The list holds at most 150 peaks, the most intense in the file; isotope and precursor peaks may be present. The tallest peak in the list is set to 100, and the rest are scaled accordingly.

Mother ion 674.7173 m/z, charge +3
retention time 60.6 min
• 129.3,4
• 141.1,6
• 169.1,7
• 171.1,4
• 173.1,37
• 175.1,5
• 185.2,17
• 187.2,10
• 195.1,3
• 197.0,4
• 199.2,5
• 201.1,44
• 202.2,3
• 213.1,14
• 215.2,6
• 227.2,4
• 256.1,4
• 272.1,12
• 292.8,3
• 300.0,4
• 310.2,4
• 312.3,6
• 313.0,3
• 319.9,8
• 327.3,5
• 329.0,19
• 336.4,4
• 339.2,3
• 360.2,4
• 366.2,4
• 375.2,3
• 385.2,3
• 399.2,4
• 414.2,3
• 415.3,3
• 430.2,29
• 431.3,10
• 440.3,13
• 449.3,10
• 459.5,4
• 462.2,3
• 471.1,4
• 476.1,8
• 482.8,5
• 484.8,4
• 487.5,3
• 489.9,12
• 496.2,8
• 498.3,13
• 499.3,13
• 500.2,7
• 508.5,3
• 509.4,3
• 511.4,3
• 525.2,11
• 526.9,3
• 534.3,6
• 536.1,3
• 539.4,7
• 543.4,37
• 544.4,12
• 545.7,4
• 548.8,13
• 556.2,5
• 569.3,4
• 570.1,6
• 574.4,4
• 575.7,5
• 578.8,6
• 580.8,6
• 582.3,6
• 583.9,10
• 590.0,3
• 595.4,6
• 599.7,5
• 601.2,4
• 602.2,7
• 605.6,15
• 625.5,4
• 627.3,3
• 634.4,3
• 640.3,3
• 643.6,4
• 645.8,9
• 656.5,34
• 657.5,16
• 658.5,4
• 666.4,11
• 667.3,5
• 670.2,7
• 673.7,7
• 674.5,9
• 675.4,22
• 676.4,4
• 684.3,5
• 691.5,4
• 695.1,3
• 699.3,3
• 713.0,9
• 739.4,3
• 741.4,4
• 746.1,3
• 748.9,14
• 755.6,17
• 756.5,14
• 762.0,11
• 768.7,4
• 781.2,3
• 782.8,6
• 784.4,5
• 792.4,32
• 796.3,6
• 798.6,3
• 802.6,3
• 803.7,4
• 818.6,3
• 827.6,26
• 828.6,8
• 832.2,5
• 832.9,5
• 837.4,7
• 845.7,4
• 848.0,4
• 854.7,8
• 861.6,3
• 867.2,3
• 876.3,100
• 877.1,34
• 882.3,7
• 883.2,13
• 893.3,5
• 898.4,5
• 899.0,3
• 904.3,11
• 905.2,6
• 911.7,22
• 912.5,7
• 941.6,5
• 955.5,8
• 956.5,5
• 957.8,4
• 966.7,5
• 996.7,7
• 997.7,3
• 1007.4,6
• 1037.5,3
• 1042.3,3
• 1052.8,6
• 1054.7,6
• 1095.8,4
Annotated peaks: 175.1 is y1, 430.2 is y4, 543.4 is y5, 656.5 is y6, 755.6 is y7, 713.0 is y13++, 748.9 is y14++, 792.4 is y15++, 827.6 is y16++, 876.3 is y17++, 911.7 is y18++, 645.8 is y19+++, 201.1 is b2, 272.1 is b3, 440.3 is b5, 699.3 is b8, 173.1 is a2, 329.0 is y3 or y6++, 525.2 is y5-H2O or b11-H2O++, 431.3 is y4 iso1, 544.4 is y5 iso1, 657.5 is y6 iso1
What it could be:
#1 SLAPASATRDPTVVLLTPGR (99%)
Elemental formula: C88H152N26O28 | Monoisotopic mass: 2021.1269 Da | Mass error: +1.5 ppm | Explained intensity: 40% | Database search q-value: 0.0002 | Protein: Circularly permuted type 2 ATP-grasp protein (BK022_10335, A0A1S1P613) | Position in protein: 212-231

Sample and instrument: Material from Methylorubrum extorquens PA1 was analysed. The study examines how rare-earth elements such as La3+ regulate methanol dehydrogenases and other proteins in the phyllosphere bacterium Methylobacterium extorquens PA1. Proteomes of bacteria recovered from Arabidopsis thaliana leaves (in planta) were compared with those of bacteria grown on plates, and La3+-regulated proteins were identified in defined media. Recorded for this sample: strain: PA1; material: bacterial cells. Digestion was done with trypsin. MS/MS on Orbitrap Fusion, fragmentation by HCD. Fragment masses are of low resolution, good to about 0.5 m/z.